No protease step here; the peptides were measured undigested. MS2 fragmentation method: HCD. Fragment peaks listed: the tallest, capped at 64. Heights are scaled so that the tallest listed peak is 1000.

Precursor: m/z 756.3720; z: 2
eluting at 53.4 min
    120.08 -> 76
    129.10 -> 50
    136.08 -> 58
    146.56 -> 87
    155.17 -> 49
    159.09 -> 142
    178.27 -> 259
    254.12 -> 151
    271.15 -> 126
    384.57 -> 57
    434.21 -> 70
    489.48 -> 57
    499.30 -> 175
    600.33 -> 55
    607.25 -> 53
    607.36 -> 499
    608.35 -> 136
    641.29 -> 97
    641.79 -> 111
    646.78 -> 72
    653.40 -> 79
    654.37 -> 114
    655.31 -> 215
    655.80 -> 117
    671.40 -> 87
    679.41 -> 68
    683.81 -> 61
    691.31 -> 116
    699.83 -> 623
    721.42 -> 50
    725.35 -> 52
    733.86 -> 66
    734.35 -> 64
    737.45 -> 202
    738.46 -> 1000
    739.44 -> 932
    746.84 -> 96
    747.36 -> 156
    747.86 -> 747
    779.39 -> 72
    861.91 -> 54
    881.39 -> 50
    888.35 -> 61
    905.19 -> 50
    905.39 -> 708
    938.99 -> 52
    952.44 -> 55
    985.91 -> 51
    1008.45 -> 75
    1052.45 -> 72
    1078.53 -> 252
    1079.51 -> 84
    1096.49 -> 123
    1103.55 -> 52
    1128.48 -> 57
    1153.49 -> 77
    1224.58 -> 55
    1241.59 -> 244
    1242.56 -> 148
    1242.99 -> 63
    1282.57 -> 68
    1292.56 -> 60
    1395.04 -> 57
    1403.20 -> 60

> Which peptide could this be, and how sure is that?
NRYGQNGDFTRAL [firm]

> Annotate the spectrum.
747.86 parent-NH3^2; 905.39 b8; 607.36 y5; 1078.53 y10; 1241.59 y11; 655.31 b11^2; 747.36 parent-H2O^2; 254.12 b2-NH3; 271.15 b2; 1153.49 b10; 120.08 imm(F); 779.39 y7; 646.78 b11-NH3^2; 1052.45 b9; 434.21 b3; 888.35 b8-NH3; 1292.56 b11-NH3; 136.08 imm(Y); 1224.58 y11-NH3

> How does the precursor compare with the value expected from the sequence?
The calculated m/z is 756.3711, so the error is +1.2 ppm.

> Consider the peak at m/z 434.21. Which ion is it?
Ion b3 is the peak at m/z 434.21: the first 3 residues (NRY), charge 1+.